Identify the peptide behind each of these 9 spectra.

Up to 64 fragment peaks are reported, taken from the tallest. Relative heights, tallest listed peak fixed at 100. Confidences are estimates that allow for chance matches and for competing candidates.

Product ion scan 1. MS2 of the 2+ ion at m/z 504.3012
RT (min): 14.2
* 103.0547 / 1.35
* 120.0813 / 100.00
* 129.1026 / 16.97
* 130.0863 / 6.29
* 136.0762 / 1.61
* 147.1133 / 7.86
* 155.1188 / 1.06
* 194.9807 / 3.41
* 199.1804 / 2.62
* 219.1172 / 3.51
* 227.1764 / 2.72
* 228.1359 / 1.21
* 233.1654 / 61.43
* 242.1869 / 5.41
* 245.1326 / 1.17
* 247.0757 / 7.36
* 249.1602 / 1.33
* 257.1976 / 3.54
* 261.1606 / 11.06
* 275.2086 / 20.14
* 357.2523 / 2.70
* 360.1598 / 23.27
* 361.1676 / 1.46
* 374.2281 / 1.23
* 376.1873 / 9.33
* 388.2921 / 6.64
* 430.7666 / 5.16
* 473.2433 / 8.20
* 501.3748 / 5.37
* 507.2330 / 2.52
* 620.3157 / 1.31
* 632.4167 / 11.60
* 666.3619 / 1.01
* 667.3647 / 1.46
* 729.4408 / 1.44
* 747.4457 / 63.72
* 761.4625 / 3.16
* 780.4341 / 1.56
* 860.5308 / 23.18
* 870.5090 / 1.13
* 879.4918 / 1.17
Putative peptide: FLDMLIKK (confidence 99%)
Error: -0.7 ppm
Intensity explained: 94%
Measured neutral mass: 1006.588 Da
Peak annotations:
147.1133 y1 +K
275.2086 y2 +K
388.2921 y3 +I
501.3748 y4 +L
632.4167 y5 +M
747.4457 y6 +D
374.2281 y6^2
860.5308 y7 +L
430.7666 y7^2
261.1606 b2 +FL
376.1873 b3 +D
507.2330 b4 +M
620.3157 b5 +L
129.1026 y1-H2O
130.0863 y1-NH3
257.1976 y2-H2O
729.4408 y6-H2O
233.1654 a2
199.1804 int LI-CO
227.1764 int LI
242.1869 int IK
245.1326 int ML
247.0757 int DM
360.1598 int LDM
473.2433 int LDML
120.0813 Imm-F

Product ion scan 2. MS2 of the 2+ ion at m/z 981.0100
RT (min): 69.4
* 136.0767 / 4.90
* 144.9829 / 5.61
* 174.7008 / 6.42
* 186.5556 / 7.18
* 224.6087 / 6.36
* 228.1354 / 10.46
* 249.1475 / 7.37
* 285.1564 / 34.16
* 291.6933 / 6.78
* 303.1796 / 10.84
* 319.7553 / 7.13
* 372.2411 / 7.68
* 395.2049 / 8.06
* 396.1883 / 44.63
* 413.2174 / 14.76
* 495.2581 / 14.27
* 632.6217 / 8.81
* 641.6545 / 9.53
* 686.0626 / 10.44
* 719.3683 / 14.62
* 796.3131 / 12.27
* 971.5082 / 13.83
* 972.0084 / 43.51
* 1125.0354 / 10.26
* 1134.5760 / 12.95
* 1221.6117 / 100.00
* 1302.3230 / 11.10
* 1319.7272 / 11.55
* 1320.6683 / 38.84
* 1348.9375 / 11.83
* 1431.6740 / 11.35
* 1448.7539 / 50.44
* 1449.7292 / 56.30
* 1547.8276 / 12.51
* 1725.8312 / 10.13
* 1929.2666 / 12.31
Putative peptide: QGVQVQVSTSNISSLEGAR selected as M+1 (confidence 90%)
Intensity explained: 64%
Measured neutral mass: 1960.005 Da (M+1 peak)
Peak annotations:
303.1796 y3 +GAR
719.3683 y7
1134.5760 y11
1221.6117 y12 +S
1320.6683 y13 +V
1448.7539 y14 +Q
1547.8276 y15 +V
285.1564 b3 +QGV
413.2174 b4 +Q
395.2049 b4-H2O
396.1883 b4-NH3
495.2581 b5-NH3
971.5082 precursor-H2O^2
972.0084 precursor-NH3^2
228.1354 int VQ

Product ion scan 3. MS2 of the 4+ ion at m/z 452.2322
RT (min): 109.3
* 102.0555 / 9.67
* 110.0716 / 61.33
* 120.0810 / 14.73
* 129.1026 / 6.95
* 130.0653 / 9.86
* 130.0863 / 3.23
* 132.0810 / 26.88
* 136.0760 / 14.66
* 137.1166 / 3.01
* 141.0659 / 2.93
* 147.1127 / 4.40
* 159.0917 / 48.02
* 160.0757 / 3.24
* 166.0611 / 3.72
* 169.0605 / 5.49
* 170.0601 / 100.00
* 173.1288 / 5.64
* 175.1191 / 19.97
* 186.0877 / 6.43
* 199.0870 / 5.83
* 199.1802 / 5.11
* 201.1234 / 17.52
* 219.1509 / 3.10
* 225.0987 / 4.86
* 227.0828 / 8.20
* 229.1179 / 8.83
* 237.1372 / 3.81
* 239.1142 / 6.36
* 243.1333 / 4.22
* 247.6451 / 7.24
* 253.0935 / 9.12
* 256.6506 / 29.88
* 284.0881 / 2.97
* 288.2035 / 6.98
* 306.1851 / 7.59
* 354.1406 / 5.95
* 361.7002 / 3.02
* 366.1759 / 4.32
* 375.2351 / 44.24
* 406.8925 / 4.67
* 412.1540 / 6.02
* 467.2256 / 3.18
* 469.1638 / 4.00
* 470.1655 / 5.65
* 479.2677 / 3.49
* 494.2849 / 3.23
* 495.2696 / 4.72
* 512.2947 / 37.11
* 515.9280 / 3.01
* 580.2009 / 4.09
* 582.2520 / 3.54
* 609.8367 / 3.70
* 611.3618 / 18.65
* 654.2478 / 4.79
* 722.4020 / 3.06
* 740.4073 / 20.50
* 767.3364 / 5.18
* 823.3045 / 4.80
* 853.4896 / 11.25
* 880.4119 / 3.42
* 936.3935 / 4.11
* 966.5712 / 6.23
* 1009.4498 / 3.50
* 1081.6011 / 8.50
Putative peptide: WGQDTHDLLEVHSLR (confidence 99%)
Error: +7.8 ppm
Intensity explained: 64%
Measured neutral mass: 1804.900 Da
Peak annotations:
175.1191 y1 +R
288.2035 y2 +L
375.2351 y3 +S
512.2947 y4 +H
256.6506 y4^2
611.3618 y5 +V
306.1851 y5^2
740.4073 y6 +E
853.4896 y7 +L
966.5712 y8 +L
1081.6011 y9 +D
609.8367 y10^2 +H
406.8925 y10^3
494.2849 y4-H2O
495.2696 y4-NH3
247.6451 y4-H2O^2
722.4020 y6-H2O
361.7002 y6-H2O^2
470.1655 b4-NH3
823.3045 b7-NH3
412.1540 b7-NH3^2
936.3935 b8-NH3
173.1288 int SL-CO
186.0877 int GQ
201.1234 int SL
225.0987 int HS
229.1179 int DL
237.1372 int VH
239.1142 int TH
243.1333 int LE
253.0935 int HD
354.1406 int DTH
366.1759 int HDL
467.2256 int THDL
102.0555 Imm-E
110.0716 Imm-H
159.0917 Imm-W

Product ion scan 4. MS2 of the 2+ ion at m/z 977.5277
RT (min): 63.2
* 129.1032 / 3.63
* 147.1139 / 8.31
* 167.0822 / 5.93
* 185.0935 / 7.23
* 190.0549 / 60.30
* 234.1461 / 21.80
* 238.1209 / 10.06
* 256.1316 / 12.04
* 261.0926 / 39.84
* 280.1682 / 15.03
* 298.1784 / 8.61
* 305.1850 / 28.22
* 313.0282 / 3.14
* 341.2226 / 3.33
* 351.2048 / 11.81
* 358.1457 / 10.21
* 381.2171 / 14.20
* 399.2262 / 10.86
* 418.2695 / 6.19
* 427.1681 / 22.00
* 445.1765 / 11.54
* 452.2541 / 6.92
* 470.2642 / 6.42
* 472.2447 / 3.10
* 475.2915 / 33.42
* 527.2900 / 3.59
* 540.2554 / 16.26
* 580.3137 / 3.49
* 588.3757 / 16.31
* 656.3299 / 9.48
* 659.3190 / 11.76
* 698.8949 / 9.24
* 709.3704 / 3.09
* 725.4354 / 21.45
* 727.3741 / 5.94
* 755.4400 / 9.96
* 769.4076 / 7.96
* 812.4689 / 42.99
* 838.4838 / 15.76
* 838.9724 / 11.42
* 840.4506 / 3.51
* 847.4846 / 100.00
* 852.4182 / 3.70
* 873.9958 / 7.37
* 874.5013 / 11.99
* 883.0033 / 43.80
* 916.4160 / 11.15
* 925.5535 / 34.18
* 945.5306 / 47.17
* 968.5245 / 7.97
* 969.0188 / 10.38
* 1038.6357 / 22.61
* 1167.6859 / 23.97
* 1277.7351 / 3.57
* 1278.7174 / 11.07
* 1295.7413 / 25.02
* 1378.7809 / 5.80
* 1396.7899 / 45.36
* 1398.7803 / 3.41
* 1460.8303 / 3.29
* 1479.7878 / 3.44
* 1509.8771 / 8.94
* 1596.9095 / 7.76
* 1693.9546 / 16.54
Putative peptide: (+42.01)-M(+15.99)APSLTQEILSHLGLASK (confidence 99%)
Error: +8.6 ppm
Intensity explained: 91%
Measured neutral mass: 1953.041 Da
Peak annotations:
147.1139 y1 +K
234.1461 y2 +S
305.1850 y3 +A
418.2695 y4 +L
475.2915 y5 +G
588.3757 y6 +L
725.4354 y7 +H
812.4689 y8 +S
925.5535 y9 +L
1038.6357 y10 +I
1167.6859 y11 +E
1295.7413 y12 +Q
1396.7899 y13 +T
698.8949 y13^2
1509.8771 y14 +L
755.4400 y14^2
1596.9095 y15 +S
1693.9546 y16 +P
847.4846 y16^2
883.0033 y17^2 +A
190.0549 b1 +(+42.01)-M(+15.99)
261.0926 b2 +A
358.1457 b3 +P
445.1765 b4 +S
916.4160 b8
129.1032 y1-H2O
1277.7351 y12-H2O
1278.7174 y12-NH3
1378.7809 y13-H2O
838.4838 y16-H2O^2
838.9724 y16-NH3^2
873.9958 y17-H2O^2
427.1681 b4-H2O
540.2554 b5-H2O
852.4182 b8-CH4SO
945.5306 precursor-CH4SO^2
968.5245 precursor-H2O^2
969.0188 precursor-NH3^2
167.0822 int PS-H2O
185.0935 int PS
238.1209 int APS-H2O
256.1316 int APS
280.1682 int PSL-H2O
298.1784 int PSL
399.2262 int PSLT
472.2447 int LTQE
527.2900 int PSLTQ
656.3299 int PSLTQE
874.5013 y17-H2O^2 iso1

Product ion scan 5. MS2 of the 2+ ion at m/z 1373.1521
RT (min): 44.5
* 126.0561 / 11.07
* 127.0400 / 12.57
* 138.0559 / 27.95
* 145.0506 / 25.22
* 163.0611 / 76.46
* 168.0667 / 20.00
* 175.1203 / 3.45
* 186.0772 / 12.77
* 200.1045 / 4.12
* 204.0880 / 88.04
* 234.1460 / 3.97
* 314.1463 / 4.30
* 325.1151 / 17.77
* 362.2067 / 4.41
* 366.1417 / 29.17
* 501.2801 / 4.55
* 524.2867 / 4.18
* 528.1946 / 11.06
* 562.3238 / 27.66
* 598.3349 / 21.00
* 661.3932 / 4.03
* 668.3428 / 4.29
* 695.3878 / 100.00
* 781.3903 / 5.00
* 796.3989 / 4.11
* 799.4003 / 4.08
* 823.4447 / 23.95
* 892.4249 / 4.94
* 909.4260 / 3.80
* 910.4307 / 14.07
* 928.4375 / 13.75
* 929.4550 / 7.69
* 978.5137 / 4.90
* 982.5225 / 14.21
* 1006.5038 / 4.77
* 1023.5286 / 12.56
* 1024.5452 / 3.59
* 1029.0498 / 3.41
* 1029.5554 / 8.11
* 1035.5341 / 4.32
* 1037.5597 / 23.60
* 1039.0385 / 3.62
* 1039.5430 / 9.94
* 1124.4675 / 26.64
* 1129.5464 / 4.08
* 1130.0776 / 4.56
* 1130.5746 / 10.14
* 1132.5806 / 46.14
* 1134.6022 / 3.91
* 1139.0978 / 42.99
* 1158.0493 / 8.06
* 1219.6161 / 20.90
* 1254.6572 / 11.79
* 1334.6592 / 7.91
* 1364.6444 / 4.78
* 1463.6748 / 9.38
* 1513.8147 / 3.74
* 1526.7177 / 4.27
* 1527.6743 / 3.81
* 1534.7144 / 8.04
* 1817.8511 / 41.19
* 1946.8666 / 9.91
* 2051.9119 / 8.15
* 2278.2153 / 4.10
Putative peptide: GSASQGPLTEPWAEDSPPDQPPPASAR (confidence 99%)
Error: +8.0 ppm
Intensity explained: 37%
Measured neutral mass: 2744.290 Da
Peak annotations:
175.1203 y1 +R
501.2801 y5
598.3349 y6 +P
695.3878 y7 +P
823.4447 y8 +Q
1035.5341 y10 +PD
1132.5806 y11 +P
1219.6161 y12 +S
1334.6592 y13 +D
1463.6748 y14 +E
1534.7144 y15 +A
1817.8511 y17 +PW
909.4260 y17^2
1946.8666 y18 +E
1129.5464 y21^2 +PLT
1158.0493 y22^2 +G
799.4003 b9
928.4375 b10 +E
781.3903 b9-H2O
910.4307 b10-H2O
1364.6444 precursor-NH3^2

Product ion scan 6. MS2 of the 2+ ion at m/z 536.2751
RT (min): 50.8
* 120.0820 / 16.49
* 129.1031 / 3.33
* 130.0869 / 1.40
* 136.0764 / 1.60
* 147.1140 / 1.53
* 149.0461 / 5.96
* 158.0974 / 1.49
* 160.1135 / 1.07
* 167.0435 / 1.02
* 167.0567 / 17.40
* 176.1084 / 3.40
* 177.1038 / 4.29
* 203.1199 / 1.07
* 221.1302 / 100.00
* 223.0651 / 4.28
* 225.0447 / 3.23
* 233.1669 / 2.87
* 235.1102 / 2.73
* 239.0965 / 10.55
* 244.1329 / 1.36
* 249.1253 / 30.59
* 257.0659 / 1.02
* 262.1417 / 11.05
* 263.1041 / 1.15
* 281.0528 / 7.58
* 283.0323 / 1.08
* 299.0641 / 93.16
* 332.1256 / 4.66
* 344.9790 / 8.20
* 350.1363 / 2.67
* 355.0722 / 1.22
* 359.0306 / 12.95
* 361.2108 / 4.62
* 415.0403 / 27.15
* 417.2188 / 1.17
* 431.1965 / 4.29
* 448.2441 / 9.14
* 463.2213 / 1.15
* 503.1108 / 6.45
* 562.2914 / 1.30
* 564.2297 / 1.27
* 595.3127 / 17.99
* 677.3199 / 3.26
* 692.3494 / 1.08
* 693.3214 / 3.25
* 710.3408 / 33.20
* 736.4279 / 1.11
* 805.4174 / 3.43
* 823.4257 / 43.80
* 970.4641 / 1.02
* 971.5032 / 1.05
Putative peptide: TFLN(+0.98)FSVDK (confidence 99%)
Error: +6.7 ppm
Intensity explained: 55%
Measured neutral mass: 1070.536 Da
Peak annotations:
147.1140 y1 +K
262.1417 y2 +D
361.2108 y3 +V
448.2441 y4 +S
595.3127 y5 +F
710.3408 y6 +N(+0.98)
823.4257 y7 +L
249.1253 b2 +TF
129.1031 y1-H2O
130.0869 y1-NH3
244.1329 y2-H2O
805.4174 y7-H2O
221.1302 a2
235.1102 int FS
263.1041 int N(+0.98)F
332.1256 int N(+0.98)FS-H2O
350.1363 int N(+0.98)FS
463.2213 int LN(+0.98)FS
120.0820 Imm-F

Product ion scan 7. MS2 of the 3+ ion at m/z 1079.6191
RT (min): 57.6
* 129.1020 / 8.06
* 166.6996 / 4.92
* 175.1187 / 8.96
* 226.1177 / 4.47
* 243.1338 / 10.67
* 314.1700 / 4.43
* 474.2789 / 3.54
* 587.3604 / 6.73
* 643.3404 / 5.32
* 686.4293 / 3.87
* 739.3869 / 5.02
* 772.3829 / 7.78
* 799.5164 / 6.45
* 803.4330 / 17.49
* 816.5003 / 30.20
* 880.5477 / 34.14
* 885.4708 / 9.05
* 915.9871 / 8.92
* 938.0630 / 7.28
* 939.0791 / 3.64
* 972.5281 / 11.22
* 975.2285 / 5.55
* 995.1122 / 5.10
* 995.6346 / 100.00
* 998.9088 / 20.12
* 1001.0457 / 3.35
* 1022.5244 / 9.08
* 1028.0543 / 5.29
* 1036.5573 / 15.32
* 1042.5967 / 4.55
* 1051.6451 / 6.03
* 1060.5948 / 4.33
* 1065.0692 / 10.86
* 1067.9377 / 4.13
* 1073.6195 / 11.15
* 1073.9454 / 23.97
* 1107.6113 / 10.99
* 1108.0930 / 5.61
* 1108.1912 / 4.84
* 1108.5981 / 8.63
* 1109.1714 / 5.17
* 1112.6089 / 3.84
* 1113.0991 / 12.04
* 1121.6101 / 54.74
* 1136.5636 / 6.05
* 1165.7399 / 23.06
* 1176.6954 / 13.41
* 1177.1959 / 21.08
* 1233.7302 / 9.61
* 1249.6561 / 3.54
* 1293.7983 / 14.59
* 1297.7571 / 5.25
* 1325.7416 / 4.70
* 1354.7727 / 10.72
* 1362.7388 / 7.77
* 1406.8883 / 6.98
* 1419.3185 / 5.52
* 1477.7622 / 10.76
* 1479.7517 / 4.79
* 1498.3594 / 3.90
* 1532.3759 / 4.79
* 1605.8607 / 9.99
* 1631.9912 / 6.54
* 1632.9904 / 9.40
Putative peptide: IEASKNELHNLLDKPQLQGIPVLVLGNKR (confidence 99%)
Error: -1.5 ppm
Intensity explained: 85%
Measured neutral mass: 3235.835 Da
Peak annotations:
175.1187 y1 +R
474.2789 y4 +GNK
587.3604 y5 +L
686.4293 y6 +V
799.5164 y7 +L
995.6346 y9 +PV
1165.7399 y11 +GI
1293.7983 y12 +Q
1406.8883 y13 +L
1631.9912 y15 +PQ
816.5003 y15^2
880.5477 y16^2 +K
938.0630 y17^2 +D
1176.6954 y21^2
1297.7571 y23^2 +EL
1354.7727 y24^2 +N
975.2285 y26^3 +SK
998.9088 y27^3 +A
243.1338 b2 +IE
314.1700 b3 +A
643.3404 b6 +SKN
772.3829 b7 +E
885.4708 b8 +L
1022.5244 b9 +H
1136.5636 b10 +N
1249.6561 b11 +L
1362.7388 b12 +L
1477.7622 b13 +D
739.3869 b13^2
1605.8607 b14 +K
803.4330 b14^2
915.9871 b16^2 +PQ
972.5281 b17^2 +L
1036.5573 b18^2 +Q
1065.0692 b19^2 +G
1121.6101 b20^2 +I
1325.7416 b24^2
1028.0543 b18-NH3^2
1112.6089 b20-H2O^2
1113.0991 b20-NH3^2
1073.6195 precursor-H2O^3
1073.9454 precursor-NH3^3
226.1177 int PQ
1177.1959 y21^2 iso1
1632.9904 y15 iso1

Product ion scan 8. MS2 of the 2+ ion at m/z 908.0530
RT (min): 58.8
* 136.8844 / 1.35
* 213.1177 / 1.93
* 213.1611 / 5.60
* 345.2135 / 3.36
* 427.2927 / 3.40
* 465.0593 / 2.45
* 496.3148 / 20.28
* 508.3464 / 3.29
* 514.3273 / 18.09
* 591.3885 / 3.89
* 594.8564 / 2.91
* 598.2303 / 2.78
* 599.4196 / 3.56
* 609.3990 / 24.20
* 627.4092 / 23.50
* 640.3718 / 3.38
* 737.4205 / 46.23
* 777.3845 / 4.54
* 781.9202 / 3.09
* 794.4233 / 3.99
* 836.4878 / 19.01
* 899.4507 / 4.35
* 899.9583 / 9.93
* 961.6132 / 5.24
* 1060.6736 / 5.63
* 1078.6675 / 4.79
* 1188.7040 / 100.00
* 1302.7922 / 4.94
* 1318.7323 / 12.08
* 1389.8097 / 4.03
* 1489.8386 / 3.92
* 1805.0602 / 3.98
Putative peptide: IVLTSLPALAVPPPTPTK (confidence 99%)
Error: -0.2 ppm
Intensity explained: 78%
Measured neutral mass: 1814.091 Da
Peak annotations:
345.2135 y3 +PTK
640.3718 y6 +PPT
737.4205 y7 +P
836.4878 y8 +V
1188.7040 y12
594.8564 y12^2
213.1611 b2 +IV
427.2927 b4 +LT
514.3273 b5 +S
627.4092 b6 +L
496.3148 b5-H2O
609.3990 b6-H2O
961.6132 b10-H2O
1060.6736 b11-H2O

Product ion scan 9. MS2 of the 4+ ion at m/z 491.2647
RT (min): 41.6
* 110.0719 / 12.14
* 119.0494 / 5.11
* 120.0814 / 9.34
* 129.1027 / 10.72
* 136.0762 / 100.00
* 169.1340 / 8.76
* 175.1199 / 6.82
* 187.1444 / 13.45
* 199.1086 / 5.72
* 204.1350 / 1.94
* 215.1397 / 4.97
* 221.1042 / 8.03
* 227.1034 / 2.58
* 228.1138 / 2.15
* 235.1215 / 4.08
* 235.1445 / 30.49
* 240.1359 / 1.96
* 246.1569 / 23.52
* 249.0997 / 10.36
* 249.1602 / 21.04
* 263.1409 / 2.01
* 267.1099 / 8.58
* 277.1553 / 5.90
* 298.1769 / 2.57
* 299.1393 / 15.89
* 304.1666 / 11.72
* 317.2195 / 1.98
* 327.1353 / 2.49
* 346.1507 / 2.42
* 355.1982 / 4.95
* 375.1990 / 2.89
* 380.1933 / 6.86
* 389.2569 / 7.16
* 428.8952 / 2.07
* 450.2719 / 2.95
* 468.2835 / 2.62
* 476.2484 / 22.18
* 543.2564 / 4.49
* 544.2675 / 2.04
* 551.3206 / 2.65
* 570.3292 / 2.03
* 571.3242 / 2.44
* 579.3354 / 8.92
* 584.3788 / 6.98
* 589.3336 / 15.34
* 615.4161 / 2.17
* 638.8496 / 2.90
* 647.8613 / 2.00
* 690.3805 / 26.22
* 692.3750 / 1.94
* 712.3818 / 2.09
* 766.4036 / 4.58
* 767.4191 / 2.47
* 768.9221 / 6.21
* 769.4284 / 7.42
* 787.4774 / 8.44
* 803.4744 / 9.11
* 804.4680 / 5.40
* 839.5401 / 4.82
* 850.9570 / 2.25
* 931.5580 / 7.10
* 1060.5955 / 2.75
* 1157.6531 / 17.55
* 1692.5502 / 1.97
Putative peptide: VYYLEHPEKLTLTEAR (confidence 99%)
Error: +2.0 ppm
Intensity explained: 77%
Measured neutral mass: 1961.030 Da
Peak annotations:
175.1199 y1 +R
246.1569 y2 +A
375.1990 y3 +E
476.2484 y4 +T
589.3336 y5 +L
690.3805 y6 +T
803.4744 y7 +L
931.5580 y8 +K
1060.5955 y9 +E
1157.6531 y10 +P
579.3354 y10^2
647.8613 y11^2 +H
712.3818 y12^2 +E
768.9221 y13^2 +L
263.1409 b2 +VY
571.3242 y5-H2O
570.3292 y10-H2O^2
638.8496 y11-H2O^2
235.1445 a2
187.1444 int LT-CO
199.1086 int PE-CO
215.1397 int LT
227.1034 int PE
235.1215 int HP
249.0997 int EH-H2O
249.1602 int YL-CO
267.1099 int EH
277.1553 int YL
299.1393 int YY-CO
327.1353 int YY
355.1982 int PEK
380.1933 int LEH
468.2835 int PEKL
543.2564 int YLEH
110.0719 Imm-H
136.0762 Imm-Y
769.4284 y13^2 iso1

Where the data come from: Organism: Homo sapiens. The protease used was trypsin. The data were collected using HCD fragmentation.